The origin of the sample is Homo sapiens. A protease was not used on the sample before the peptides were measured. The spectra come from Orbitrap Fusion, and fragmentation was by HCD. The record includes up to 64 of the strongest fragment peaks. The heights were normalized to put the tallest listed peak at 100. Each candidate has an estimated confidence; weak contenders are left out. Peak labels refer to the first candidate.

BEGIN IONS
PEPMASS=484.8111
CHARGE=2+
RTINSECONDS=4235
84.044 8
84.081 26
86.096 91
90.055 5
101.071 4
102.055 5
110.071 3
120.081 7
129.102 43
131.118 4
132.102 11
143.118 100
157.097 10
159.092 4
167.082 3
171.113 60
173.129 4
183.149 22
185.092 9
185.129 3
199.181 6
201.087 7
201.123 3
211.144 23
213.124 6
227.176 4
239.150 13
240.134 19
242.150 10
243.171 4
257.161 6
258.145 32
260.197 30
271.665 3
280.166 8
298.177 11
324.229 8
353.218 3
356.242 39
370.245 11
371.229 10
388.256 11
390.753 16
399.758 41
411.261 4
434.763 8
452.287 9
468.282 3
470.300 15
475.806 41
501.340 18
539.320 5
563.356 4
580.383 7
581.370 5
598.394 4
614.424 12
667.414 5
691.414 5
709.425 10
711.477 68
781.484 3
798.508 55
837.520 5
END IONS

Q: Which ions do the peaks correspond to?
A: 132.102 -> y1 +I | 260.197 -> y2 +K | 388.256 -> y3 +Q | 501.340 -> y4 +L | 614.424 -> y5 +L | 711.477 -> y6 +P | 356.242 -> y6^2 | 798.508 -> y7 +S | 399.758 -> y7^2 | 171.113 -> b2 +GL | 258.145 -> b3 +S | 468.282 -> b5 +PL | 581.370 -> b6 +L | 709.425 -> b7 +Q | 837.520 -> b8 +K | 243.171 -> y2-NH3 | 370.245 -> y3-H2O | 371.229 -> y3-NH3 | 781.484 -> y7-NH3 | 390.753 -> y7-H2O^2 | 240.134 -> b3-H2O | 563.356 -> b6-H2O | 691.414 -> b7-H2O | 143.118 -> a2 | 475.806 -> parent-H2O^2 | 157.097 -> internal SP-CO | 167.082 -> internal SP-H2O | 173.129 -> internal LS-CO | 183.149 -> internal PL-CO | 185.092 -> internal SP | 199.181 -> internal LL-CO | 201.123 -> internal LS | 211.144 -> internal PL | 227.176 -> internal LL | 242.150 -> internal LQ | 257.161 -> internal QK | 280.166 -> internal LSP-H2O | 298.177 -> internal LSP | 324.229 -> internal PLL | 411.261 -> internal LSPL | 452.287 -> internal PLLQ | 580.383 -> internal PLLQK | 84.044 -> imm. Q-NH3 | 84.081 -> imm. K-NH3 | 86.096 -> imm. L/I | 101.071 -> imm. Q

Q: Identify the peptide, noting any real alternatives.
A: GLSPLLQKI (high, 99%)

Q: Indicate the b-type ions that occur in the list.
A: b2, b3, b5, b6, b7 and b8.

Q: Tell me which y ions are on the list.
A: y1, y2, y3, y4, y5, y6 and y7.

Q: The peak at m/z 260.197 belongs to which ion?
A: m/z 260.197, ion y2, the last 2 residues (KI), charge 1+.

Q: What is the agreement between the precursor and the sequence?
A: The error is +1.1 ppm relative to the theoretical m/z of 484.8106.